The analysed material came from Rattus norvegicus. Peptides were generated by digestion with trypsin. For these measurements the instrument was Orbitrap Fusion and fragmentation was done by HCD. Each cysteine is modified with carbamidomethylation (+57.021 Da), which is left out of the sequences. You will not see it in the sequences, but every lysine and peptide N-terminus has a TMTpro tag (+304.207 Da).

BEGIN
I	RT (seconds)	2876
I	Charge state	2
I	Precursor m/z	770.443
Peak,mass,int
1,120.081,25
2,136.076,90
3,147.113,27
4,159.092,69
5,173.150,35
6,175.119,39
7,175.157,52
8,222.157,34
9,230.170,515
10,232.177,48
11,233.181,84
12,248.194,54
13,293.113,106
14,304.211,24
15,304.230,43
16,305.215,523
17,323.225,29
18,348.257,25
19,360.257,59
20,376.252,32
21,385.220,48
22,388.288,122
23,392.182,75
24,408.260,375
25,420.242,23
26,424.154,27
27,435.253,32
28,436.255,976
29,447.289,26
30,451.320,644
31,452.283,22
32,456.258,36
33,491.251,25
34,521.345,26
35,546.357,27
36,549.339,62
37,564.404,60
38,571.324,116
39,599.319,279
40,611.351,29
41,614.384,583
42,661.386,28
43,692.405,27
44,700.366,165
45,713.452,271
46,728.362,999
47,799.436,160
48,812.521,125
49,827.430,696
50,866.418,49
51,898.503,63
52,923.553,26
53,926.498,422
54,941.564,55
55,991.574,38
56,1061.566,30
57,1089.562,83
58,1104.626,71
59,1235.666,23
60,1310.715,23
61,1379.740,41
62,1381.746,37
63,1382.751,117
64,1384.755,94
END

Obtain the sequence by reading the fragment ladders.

Precursor at m/z 770.443 and 2+, hence neutral mass 1538.871 Da.

Start at 19.018 (water plus a proton) and follow the y series from the C-terminus:
y1 451.320: +432.302 = K(+304.21)
y2 614.384: +163.064 = Y
y3 713.452: +99.068 = V
y4 812.521: +99.069 = V
y5 941.564: +129.043 = E
y6 1104.626: +163.062 = Y
Remaining mass between the last y ion and MH+: 435.25 = M with the terminal +304.21

Starting from a proton (1.007), the b series reads from the N-terminus:
b1 436.255: +435.248 = M with the terminal +304.21
b2 599.319: +163.064 = Y
b3 728.362: +129.043 = E
b4 827.430: +99.068 = V
b5 926.498: +99.068 = V
b6 1089.562: +163.064 = Y
(MH+ - H2O) less the final b ion: 432.31 = K(+304.21)

Sequence matched: MYEVVYK (theoretical mass 1538.866 Da).

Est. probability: 0.99
Fragment matches: 451.320: y1 | 614.384: y2 | 713.452: y3 | 812.521: y4 | 941.564: y5 | 1104.626: y6 | 436.255: b1 | 599.319: b2 | 728.362: b3 | 827.430: b4 | 926.498: b5 | 1089.562: b6 | 923.553: y5-18 | 408.260: a1 | 571.324: a2 | 700.366: a3 | 799.436: a4 | 898.503: a5 | 1061.566: a6 | 293.113: YE internal | 392.182: YEV internal | 491.251: YEVV internal | 136.076: immonium Y | 305.215: intact tag